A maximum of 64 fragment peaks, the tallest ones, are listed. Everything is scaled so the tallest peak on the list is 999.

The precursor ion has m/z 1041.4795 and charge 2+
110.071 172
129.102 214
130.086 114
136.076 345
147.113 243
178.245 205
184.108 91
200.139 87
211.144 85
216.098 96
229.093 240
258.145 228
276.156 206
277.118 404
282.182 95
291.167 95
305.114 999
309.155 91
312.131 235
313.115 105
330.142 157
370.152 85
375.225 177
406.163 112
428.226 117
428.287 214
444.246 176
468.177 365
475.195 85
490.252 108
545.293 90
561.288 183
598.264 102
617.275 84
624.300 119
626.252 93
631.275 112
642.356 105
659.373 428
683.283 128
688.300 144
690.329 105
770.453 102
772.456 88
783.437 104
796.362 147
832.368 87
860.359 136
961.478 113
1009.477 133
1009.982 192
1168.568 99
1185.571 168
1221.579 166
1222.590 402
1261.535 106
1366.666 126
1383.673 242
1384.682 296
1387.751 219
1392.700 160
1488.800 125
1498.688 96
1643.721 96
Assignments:
- 147.11: y(1)
- 276.16: y(2)
- 375.23: y(3)
- 490.25: y(4)
- 561.29: y(5)
- 690.33: y(6)
- 961.48: y(9)
- 1222.59: y(11)
- 1392.70: y(13)
- 305.11: b(2)
- 406.16: b(3)
- 860.36: b(7)
- 129.10: y(1)-H2O
- 130.09: y(1)-NH3
- 258.15: y(2)-H2O
- 626.25: b(5)-CH4SO
- 796.36: b(7)-CH4SO
- 1261.54: b(11)-H2O
- 631.28: b(11)-H2O 2+
- 688.30: b(12)-NH3 2+
- 277.12: a(2)
- 832.37: a(7)
- 1009.48: precursor-CH4SO 2+
- 110.07: imm H
- 136.08: imm Y
- 1009.98: precursor-CH4SO 2+ M+1
Sequence: [Delta:H(2)C(2)]-YDTM[Oxidation]HGIFNGTIEADVEK
Reliability: 0.85
Next best: something unlisted [0.15]
Modified residues: an acetaldehyde adduct on the N-terminus and oxidation on M4; Precursor error: +1.6 ppm; Intensity explained: 49%; Cleavages seen: 11 of 17; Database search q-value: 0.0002; Precursor neutral mass: 2080.944 Da; Stretches of unproven order: Y1-D2, M4-H5, G6-I7, F8-N9, G10-I12

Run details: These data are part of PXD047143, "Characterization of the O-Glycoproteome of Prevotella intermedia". Biological source: Prevotella intermedia ATCC 25611 = DSM 20706. Sample conditions: strain: ATCC 25611. The peptides result from digestion with trypsin. The peptides were measured on Orbitrap Fusion Lumos.